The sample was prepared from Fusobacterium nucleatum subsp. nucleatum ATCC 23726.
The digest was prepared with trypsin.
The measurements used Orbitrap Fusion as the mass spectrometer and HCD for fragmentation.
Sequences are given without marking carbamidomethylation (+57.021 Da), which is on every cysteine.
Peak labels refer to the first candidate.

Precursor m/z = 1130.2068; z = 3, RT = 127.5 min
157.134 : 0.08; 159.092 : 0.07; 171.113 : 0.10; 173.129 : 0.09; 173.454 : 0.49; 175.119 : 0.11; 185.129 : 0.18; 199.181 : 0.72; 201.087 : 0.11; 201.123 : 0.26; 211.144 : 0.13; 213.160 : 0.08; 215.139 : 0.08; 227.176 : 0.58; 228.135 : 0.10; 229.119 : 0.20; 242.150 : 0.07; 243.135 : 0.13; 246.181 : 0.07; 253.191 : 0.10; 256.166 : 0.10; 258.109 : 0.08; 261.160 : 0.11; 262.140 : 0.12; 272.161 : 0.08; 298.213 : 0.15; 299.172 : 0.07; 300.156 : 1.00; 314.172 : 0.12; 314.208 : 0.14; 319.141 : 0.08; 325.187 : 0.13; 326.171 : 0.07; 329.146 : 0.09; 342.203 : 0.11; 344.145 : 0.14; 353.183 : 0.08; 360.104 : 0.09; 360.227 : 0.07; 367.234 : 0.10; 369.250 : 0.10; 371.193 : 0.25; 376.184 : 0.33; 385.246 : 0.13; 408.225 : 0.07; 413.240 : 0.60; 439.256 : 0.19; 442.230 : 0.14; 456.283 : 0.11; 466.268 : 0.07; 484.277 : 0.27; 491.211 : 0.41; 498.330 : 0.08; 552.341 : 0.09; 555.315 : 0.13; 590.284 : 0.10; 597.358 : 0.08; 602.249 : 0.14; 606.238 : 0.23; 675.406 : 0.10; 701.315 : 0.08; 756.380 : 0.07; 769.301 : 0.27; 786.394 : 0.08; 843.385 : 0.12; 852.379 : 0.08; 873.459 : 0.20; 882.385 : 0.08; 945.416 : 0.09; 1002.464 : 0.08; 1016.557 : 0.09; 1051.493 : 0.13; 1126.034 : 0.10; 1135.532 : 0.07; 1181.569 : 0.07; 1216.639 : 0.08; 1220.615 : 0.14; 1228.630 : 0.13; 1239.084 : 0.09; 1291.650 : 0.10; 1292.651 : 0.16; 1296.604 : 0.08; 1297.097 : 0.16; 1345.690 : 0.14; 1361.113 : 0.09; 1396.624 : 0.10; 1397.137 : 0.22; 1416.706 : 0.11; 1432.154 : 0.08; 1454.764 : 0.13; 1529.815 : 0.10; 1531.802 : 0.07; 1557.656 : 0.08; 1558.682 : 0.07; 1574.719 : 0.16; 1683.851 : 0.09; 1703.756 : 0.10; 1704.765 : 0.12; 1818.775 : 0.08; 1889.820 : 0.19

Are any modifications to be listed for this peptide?
Yes. Modification list: deamidation on N9.

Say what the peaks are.
262.140 (y2 +DK) | 376.184 (y3 +N) | 491.211 (y4 +D) | 606.238 (y5 +D) | 769.301 (y6 +Y) | 882.385 (y7 +I) | 1574.719 (y12) | 1703.756 (y13 +E) | 852.379 (y13 2+) | 1818.775 (y14 +D) | 1889.820 (y15 +A) | 945.416 (y15 2+) | 1051.493 (y17 2+ +VI) | 1181.569 (y19 2+ +LF) | 1239.084 (y20 2+ +D) | 1296.604 (y21 2+ +N(+0.98)) | 1361.113 (y22 2+ +E) | 1396.624 (y23 2+ +A) | 1432.154 (y24 2+ +A) | 227.176 (b2 +LL) | 298.213 (b3 +A) | 413.240 (b4 +D) | 597.358 (b6 +LA) | 843.385 (y13-H2O 2+) | 199.181 (a2) | 385.246 (a4) | 256.166 (internal LAA) | 300.156 (internal LAD) | 344.145 (internal N(+0.98)DL) | 360.104 (internal EN(+0.98)D) | 360.227 (internal LFV) | 371.193 (internal ADLA) | 1297.097 (y21 2+ isotope) | 1397.137 (y23 2+ isotope) | 1704.765 (y13 isotope)

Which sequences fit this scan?
LLADLAAEN(+0.98)DLFVIADEPYREFIYDDNDK (near certain, 98%)